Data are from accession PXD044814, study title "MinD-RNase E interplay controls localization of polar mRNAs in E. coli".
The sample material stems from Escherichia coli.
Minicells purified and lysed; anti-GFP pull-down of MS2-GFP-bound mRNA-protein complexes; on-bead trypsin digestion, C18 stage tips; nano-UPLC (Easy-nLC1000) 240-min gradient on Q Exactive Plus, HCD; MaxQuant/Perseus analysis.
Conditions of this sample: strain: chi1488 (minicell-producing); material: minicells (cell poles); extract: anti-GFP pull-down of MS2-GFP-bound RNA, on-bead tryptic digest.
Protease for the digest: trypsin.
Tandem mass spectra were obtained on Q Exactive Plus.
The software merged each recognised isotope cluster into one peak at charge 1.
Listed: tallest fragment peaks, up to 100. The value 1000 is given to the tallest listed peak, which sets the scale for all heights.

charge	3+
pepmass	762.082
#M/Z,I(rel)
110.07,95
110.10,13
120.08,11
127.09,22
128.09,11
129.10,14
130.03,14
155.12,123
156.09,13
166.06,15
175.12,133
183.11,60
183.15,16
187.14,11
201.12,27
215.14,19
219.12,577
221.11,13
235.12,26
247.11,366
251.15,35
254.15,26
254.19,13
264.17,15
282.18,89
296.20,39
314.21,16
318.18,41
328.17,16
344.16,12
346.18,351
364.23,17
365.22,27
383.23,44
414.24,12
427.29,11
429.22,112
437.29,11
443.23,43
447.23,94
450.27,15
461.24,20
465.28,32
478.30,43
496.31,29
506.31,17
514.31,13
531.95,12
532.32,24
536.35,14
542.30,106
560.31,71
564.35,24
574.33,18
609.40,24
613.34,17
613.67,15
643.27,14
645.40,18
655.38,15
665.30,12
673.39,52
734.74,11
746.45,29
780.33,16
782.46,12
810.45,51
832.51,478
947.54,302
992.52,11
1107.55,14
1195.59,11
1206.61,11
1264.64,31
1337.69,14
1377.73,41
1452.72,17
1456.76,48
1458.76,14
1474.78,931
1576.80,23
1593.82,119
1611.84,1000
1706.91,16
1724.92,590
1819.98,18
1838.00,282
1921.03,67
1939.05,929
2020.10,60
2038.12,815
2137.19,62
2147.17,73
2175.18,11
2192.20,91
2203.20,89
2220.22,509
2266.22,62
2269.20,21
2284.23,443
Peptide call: M(+15.99)VVTLIHPIAMDDGLRFAIR, probability 99%
Modifications: oxidation on M1
Monoisotopic mass: 2283.2232 Da
Explained intensity: 85%
Cleavages seen: 13 of 19
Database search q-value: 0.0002
Protein's organism: Escherichia coli
Measured neutral mass: 2283.224 Da
Peak identities: 1611.84 y14+, 1474.78 y13+, 1939.05 y17+, 2038.12 y18+, 1724.92 y15+, 219.12 a2+, 832.51 y7+, 2284.23 p+, 247.11 b2+, 346.18 b3+, 947.54 y8+, 1838.00 y16+, 175.12 y1+, 1593.82 y14-H2O+, 429.22 b4-H2O+, 542.30 b5-H2O+, 110.07 Imm-H, 447.23 b4+, 282.18 b3-CH4SO+, 560.31 b5+, 1921.03 y17-H2O+, 2137.19 y19+, 2020.10 y18-H2O+, 183.11 b2-CH4SO+, 673.39 b6+, 810.45 b7+, 1456.76 y13-H2O+, 383.23 b4-CH4SO+, 318.18 a3+, 1377.73 y12+, 296.20 int(VTL-H2O), 251.15 int(IH), 465.28 int(TLIH), 1264.64 y11+, 496.31 b5-CH4SO+, 746.45 b7-CH4SO+, 201.12 int(VT), 235.12 int(HP), 532.32 a5+, 609.40 b6-CH4SO+, 215.14 int(TL), 645.40 a6+, 506.31 y4+, 1452.72 b13+, 364.23 int(LIH), 314.21 int(VTL), 328.17 b3-H2O+, 1706.91 y15-H2O+, 655.38 b6-H2O+, 1337.69 b12+, 643.27 int(PIAMDD), 782.46 a7+, 427.29 int(VTLI), 120.08 Imm-F, 187.14 int(TL-CO)